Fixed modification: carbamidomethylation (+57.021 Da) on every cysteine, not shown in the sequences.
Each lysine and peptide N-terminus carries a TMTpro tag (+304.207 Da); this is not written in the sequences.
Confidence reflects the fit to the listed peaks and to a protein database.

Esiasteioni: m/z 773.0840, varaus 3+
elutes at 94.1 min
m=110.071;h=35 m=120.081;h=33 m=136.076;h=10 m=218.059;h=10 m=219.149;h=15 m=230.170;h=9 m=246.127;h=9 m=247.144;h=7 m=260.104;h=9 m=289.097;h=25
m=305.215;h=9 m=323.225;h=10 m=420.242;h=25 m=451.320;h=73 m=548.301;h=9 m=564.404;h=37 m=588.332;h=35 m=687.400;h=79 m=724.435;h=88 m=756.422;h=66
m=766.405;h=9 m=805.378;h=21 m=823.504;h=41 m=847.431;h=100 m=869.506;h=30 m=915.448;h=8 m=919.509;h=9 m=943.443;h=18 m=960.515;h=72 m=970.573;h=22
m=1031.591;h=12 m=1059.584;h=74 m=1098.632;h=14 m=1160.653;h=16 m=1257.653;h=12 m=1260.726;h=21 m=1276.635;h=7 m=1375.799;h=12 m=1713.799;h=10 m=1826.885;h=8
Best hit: DPAVCLVCGAFVCLK (secure, 99%)
Modifications: only the fixed ones | Calculated mass: 2316.2289 Da | Precursor error: +0.5 ppm | Order not shown by the fragments: P2-A3
Peak assignments: imm. F at 120.081; int(CG) at 218.059; int(FV-CO) at 219.149; int(FV) at 247.144; int(VC) at 260.104; int(CGA) at 289.097; tag ion at 305.215; b1 at 420.242; y1 at 451.320; y2 at 564.404; b3 at 588.332; b4 at 687.400; y3 at 724.435; y4 at 823.504; b5 at 847.431; b6 at 960.515; y5 at 970.573; a7 at 1031.591; b7 at 1059.584; y7 at 1098.632; b9 at 1276.635

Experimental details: Sample species: Rattus norvegicus. Conditions of this sample: material: hippocampus; time: young adult (8 weeks old at start); tmt mix: ethanol gavage and water gavage rats; fraction: 13. Cleaved with trypsin. The data come from Q Exactive HF.